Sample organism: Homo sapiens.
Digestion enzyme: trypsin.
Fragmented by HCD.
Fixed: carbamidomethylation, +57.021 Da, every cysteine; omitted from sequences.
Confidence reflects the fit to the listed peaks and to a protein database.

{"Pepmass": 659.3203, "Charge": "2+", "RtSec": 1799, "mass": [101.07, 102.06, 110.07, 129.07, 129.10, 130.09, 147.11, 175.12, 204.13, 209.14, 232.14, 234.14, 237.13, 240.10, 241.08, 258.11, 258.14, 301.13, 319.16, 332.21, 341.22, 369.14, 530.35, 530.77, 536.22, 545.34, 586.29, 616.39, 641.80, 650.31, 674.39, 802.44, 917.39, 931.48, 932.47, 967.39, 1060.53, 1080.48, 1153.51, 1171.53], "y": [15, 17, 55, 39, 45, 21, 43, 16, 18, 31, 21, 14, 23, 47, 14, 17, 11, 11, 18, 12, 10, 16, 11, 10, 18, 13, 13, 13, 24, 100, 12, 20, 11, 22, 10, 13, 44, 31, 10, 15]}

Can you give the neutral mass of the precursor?
1316.626 Da. Working: subtract the proton mass 1.00728 from the m/z, then multiply by 2.

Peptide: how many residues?
Residue count: 10.

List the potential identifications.
EQEEQERLEK
Estimated confidence: 0.98

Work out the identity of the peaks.
- immonium Q, 101.07
- a1, 102.06
- y1-H2O, 129.10
- y1-NH3, 130.09
- y1, 147.11
- b2-H2O, 240.10
- b2-NH3, 241.08
- b2, 258.11
- y2-H2O, 258.14
- b3-H2O, 369.14
- y8++, 530.77
- y4, 545.34
- y9-NH3++, 586.29
- p-H2O++, 650.31
- y5, 674.39
- y6, 802.44
- y7, 931.48
- y8, 1060.53
- b9-H2O, 1153.51
- b9, 1171.53

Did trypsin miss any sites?
The count is 1, after R7.

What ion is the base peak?
The peak at m/z 650.31 is assigned to p-H2O++, which represents the whole peptide after loss of water.